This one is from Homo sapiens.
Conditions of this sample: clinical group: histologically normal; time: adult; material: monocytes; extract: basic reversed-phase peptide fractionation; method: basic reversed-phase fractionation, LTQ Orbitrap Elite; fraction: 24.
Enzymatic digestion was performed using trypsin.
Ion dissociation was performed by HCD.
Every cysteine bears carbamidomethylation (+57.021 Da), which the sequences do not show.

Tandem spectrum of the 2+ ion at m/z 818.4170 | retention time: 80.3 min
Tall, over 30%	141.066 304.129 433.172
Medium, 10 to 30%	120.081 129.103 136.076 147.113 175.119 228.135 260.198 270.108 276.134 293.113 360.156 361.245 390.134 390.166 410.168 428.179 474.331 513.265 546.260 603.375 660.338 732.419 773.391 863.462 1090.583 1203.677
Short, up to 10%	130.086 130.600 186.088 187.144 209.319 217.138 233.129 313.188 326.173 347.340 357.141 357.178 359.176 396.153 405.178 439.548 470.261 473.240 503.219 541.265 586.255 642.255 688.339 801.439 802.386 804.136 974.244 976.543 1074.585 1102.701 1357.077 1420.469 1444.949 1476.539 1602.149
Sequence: [Carbamyl]-PYEINLMEELTLK
Assignment confidence: 99%
Calculated mass: 1634.8226 Da; Matched intensity: 64%; Source protein: Probable ATP-dependent RNA helicase DDX6 (DDX6, P26196); Residues the ladder does not order: none
Peaks accounted for:
129.103	y1-H2O
130.086	y1-NH3
136.076	imm(Y)
141.066	b1
147.113	y1
228.135	IN internal
260.198	y2
276.134	a2
293.113	YE internal
304.129	b2
357.178	EIN internal
359.176	NLM internal
361.245	y3
390.134	MEE internal
405.178	a3
433.172	b3
470.261	EINL internal
474.331	y4
503.219	LMEE internal
546.260	b4
603.375	y5
732.419	y6
773.391	b6
863.462	y7
976.543	y8
1090.583	y9
1203.677	y10